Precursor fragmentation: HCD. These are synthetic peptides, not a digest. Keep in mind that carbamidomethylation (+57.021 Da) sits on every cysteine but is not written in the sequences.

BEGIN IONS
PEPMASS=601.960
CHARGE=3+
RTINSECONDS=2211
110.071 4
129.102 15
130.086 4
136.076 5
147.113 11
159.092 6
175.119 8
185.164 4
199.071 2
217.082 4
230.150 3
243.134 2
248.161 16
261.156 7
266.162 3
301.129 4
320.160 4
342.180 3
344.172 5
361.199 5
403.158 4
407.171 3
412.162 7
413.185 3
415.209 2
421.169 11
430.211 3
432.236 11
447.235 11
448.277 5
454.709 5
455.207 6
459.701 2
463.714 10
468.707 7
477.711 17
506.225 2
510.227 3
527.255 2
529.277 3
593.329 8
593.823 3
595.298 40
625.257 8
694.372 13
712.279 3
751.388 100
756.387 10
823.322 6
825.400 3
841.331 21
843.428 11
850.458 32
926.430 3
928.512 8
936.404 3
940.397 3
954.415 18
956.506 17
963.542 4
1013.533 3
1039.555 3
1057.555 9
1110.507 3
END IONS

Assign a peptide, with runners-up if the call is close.
HKDEDSELVGVYAWR
Match probability: 99%

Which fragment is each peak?
175.119 is y1 | 361.199 is y2 | 432.236 is y3 | 595.298 is y4 | 694.372 is y5 | 751.388 is y6 | 850.458 is y7 | 963.542 is y8 | 266.162 is b2 | 510.227 is b4 | 625.257 is b5 | 841.331 is b7 | 421.169 is b7^2 | 954.415 is b8 | 477.711 is b8^2 | 1110.507 is b10 | 344.172 is y2-NH3 | 415.209 is y3-NH3 | 825.400 is y14-NH3^2 | 823.322 is b7-H2O | 412.162 is b7-H2O^2 | 936.404 is b8-H2O | 468.707 is b8-H2O^2 | 199.071 is int. SE-H2O | 217.082 is int. SE | 243.134 is int. EL | 320.160 is int. GVY | 110.071 is H immonium | 136.076 is Y immonium | 159.092 is W immonium

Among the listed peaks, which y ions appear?
y1, y2, y3, y4, y5, y6, y7 and y8.